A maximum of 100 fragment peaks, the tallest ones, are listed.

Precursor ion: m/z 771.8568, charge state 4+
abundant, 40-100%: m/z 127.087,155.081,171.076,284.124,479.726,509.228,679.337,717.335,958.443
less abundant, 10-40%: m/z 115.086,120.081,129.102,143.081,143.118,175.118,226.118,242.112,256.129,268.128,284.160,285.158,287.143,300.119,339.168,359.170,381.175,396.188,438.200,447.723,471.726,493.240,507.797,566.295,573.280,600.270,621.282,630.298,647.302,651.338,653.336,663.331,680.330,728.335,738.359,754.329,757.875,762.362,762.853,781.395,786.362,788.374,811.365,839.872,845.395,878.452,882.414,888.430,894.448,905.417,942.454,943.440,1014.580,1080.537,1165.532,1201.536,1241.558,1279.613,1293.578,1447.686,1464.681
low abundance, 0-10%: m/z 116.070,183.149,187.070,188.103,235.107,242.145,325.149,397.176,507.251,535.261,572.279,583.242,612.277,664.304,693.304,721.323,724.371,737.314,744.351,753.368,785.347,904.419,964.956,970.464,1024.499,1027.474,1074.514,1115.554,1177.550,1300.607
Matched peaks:
mz,ion
479.73,y10^2+
958.44,y10
284.12,int(PGE)
717.34,y7
679.34,b8
120.08,imm(F)
630.30,y6
381.18,int(P[Oxidation]GPP[Oxidation])
754.33,y16-NH3^2+
845.40,y9
242.11,int(P[Oxidation]GA)
762.85,y16^2+
621.28,y13^2+
788.37,y8
396.19,int(P[Oxidation]GPQ)
143.12,a2
300.12,int(GEP[Oxidation])
811.37,y17^2+
438.20,int(P[Oxidation]GPP[Oxidation]G)
268.13,int(P[Oxidation]GP)
1241.56,y13
573.28,y5
653.34,y7-CH4SO
781.40,y9-CH4SO
287.14,y5^2+
175.12,y1
447.72,y10-CH4SO^2+
284.16,b3
339.17,int(PP[Oxidation]GA)
359.17,y7^2+
839.87,y18^2+
612.28,y13-H2O^2+
724.37,y8-CH4SO
1074.51,b12
1177.55,y13-CH4SO
325.15,int(GPP[Oxidation]G)
Top hit: GLP[Oxidation]GPP[Oxidation]GAP[Oxidation]GPQGFQGPPGEPGEP[Oxidation]GASGPM[Oxidation]GPR
Confidence in the match: very weak, 35%

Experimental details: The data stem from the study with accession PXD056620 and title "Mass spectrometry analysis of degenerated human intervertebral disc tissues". The biological source of the sample is Homo sapiens. FFPE sections lysed in SDS/TEAB, sonicated, S-Trap trypsin digestion, R3 desalting; nanoLC (UltiMate 3000) on Q Exactive HF Orbitrap, DDA, label-free. The sample: material: intervertebral disc; clinical group: degenerative disc disease. The digestion used trypsin. Recorded with HCD fragmentation (instrument: Q Exactive HF).